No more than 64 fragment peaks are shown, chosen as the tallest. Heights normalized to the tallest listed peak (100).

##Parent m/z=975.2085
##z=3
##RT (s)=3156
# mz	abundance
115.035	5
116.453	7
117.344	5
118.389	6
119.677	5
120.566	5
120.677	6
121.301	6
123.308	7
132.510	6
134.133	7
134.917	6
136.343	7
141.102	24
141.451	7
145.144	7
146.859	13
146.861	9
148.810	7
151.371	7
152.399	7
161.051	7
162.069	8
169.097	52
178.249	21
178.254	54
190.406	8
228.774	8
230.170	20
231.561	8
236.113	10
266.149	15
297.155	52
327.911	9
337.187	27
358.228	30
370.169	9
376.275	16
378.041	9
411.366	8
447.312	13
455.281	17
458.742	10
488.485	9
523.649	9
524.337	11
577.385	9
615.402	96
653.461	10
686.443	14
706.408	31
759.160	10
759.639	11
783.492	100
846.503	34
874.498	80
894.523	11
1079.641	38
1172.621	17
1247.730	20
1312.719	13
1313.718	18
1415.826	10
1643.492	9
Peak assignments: y1 376.275 | y2 447.312 | y4 615.402 | y5 686.443 | y6 783.492 | y9 1079.641 | y11 1247.730 | y13 1415.826 | b2 358.228 | b3 455.281 | b6 706.408 | b8 874.498 | b12 1172.621 | y7-NH3 894.523 | a8 846.503 | int(PA-CO) 141.102 | int(PA) 169.097 | int(PAP) 266.149 | int(PAQ) 297.155 | int(PAPA) 337.187 | tag ion 230.170
Putative peptide: [+229.1629]-AGPPPGPAPGSGPAPAPAPAPAQPAPAAK[+229.1629] (prob. 90%)
Mods: a TMT 6/10/11-plex tag on the N-terminus and a TMT 6/10/11-plex tag on K29 | Chemical formula: C128[13C]8H213N33[15N]2O36 | Calculated mass: 2922.6122 Da | Mass error: -2.9 ppm | Matched intensity: 63% | Protein match: Beta-crystallin B1 (CRYBB1, P07318) | Protein's organism: Bos taurus | Order taken from the database: A1-G2, P4-G6, P7-A8, P9-G12, P13-A16, P17-A18, P19-A20, P21-Q23, P26-A27

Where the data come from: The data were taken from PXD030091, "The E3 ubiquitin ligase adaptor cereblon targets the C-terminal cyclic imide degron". The study's record names Homo sapiens and Bos taurus. Conditions of this sample: material: eye lens; extract: tryptic peptides, high-pH reversed-phase fraction; fraction: 4. The digest was prepared with trypsin. Acquisition details: instrument Orbitrap Fusion Lumos, fragmentation HCD.